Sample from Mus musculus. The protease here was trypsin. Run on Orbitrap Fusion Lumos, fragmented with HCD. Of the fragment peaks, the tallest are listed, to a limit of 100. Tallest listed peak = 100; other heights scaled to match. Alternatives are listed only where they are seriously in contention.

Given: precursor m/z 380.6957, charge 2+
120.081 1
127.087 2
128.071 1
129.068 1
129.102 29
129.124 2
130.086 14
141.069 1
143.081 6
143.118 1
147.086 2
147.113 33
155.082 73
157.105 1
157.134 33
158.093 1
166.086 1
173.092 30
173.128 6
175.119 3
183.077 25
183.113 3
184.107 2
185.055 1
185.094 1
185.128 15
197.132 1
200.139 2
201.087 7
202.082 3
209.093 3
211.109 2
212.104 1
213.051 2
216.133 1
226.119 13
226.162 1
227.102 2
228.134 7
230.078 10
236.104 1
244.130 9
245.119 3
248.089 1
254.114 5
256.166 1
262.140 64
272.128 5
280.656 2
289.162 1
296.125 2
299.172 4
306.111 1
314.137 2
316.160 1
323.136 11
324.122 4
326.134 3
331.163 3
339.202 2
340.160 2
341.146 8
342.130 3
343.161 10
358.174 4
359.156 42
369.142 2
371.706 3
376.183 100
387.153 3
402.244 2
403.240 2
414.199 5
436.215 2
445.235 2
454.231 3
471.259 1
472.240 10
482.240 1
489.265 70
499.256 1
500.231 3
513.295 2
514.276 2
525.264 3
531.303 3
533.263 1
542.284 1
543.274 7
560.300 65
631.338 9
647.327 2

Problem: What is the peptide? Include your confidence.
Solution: EAALNDK (prob. 0.99)

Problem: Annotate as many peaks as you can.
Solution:
  129.102 y1-H2O
  130.086 y1-NH3
  143.081 int(AA)
  147.113 y1
  157.134 int(AL-CO)
  173.092 a2
  183.077 b2-H2O
  185.128 int(AL)
  200.139 int(LN-CO)
  201.087 b2
  202.082 int(ND-CO)
  228.134 int(LN)
  230.078 int(ND)
  244.130 a3
  254.114 b3-H2O
  256.166 int(AAL)
  262.140 y2
  272.128 b3
  280.656 y5++
  299.172 int(ALN)
  343.161 int(LND)
  358.174 y3-H2O
  359.156 y3-NH3
  376.183 y3
  414.199 int(ALND)
  471.259 y4-H2O
  472.240 y4-NH3
  489.265 y4
  499.256 b5
  543.274 y5-NH3
  560.300 y5
  631.338 y6

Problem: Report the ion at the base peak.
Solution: The ion observed at m/z 376.183 is y3. It represents the last 3 residues (NDK), charge 1+.

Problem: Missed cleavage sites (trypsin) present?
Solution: None.

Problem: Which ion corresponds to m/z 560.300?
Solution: Ion: y5. m/z: 560.300. Corresponds to the last 5 residues (ALNDK), charge 1+.